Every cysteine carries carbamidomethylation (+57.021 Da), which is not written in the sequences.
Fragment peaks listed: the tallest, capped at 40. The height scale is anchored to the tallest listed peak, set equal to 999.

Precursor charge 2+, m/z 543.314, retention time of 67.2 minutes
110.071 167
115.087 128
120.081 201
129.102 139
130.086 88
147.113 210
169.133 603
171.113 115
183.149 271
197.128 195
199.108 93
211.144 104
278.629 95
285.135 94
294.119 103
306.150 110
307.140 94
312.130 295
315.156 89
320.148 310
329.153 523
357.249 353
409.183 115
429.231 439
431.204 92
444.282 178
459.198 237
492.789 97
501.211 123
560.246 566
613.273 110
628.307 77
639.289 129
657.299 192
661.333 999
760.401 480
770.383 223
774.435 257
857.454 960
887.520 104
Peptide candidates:
  TPIGTLN[Deamidated]GALK - favoured
Annotated peaks:
  129.102 y1-H2O
  130.086 y1-NH3
  147.113 y1
  171.113 a2
  199.108 b2
  492.789 y10(2+)
  774.435 y8
  887.520 y9

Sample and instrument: The material is from Phaffia rhodozyma. The sample: strain: CBS 6938; genotype: wild type; material: cells; time: 12 h culture; extract: K-ε-GG ubiquitin remnant peptide enrichment. enzyme=trypsin. The mass spectrometer used was Q Exactive HF-X, with HCD as the fragmentation method.